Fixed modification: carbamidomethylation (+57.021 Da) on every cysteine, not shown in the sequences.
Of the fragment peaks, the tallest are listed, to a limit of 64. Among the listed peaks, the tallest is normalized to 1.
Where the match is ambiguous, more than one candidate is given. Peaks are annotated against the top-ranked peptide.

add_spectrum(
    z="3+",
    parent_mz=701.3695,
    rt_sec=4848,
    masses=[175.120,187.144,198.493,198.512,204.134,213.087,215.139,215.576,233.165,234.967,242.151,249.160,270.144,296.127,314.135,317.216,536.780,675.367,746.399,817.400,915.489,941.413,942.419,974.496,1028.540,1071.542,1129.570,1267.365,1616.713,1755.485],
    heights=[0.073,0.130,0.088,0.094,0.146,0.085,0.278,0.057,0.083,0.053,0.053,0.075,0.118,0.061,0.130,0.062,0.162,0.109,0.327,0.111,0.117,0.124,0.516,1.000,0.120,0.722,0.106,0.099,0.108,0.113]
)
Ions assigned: 204.134 [y2 +GK], 317.216 [y3 +L], 675.367 [y7], 746.399 [y8 +A], 974.496 [y10 +PM], 1071.542 [y11 +P], 215.139 [b2 +LT], 187.144 [a2], 213.087 [internal-PD], 242.151 [internal-ALG], 314.135 [internal-TPD]
Candidate: LTPDTLLGYGPPMATDAALGK
Match probability: 0.90
Molecular formula: C94H152N22O30S; Calculated mass: 2101.0765 Da; Mass error: +4.8 ppm; Bonds covered: 7 of 20; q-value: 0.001; Protein: Uncharacterized protein (SMACR_08064, A0A8S8ZLR4); Measured neutral mass: 2101.087 Da

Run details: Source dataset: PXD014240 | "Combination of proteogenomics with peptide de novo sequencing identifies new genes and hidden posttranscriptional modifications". The sample was sourced from Sordaria macrospora. Conditions of this sample: strain: R19027 (wild type); genotype: wild type; genome: PRJNA391581; material: mycelium; time: 7 days; medium: BMM liquid medium; method: trypsin digestion, pH 8. Digestion was done with trypsin.